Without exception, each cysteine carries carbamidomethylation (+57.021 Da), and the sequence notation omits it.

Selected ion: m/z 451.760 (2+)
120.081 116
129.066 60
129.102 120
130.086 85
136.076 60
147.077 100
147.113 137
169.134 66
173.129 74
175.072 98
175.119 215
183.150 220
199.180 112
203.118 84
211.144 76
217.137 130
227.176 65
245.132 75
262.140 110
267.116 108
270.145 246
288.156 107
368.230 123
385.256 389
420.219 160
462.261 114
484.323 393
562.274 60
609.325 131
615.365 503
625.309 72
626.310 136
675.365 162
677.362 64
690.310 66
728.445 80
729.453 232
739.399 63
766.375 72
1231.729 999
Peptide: SSIMVPLR 99%
Molecular formula: C39H71N11O11S | Bond coverage: 5 of 7 | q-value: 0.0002 | Residues whose order the peaks leave open: P6-L7
Peak assignments:
a2 147.077
b2 175.072
y1 175.119
b3-H2O 270.145
b3 288.156
y3-NH3 368.230
y3 385.256
y4 484.323
y5 615.365
y6 728.445

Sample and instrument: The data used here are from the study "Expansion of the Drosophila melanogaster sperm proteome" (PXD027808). The sample material stems from Drosophila melanogaster. Recorded for this sample: strain: w1118; material: sperm from seminal vesicles; time: 7 days old; medium: cornmeal medium. enzyme=trypsin. The spectra were recorded on Q Exactive.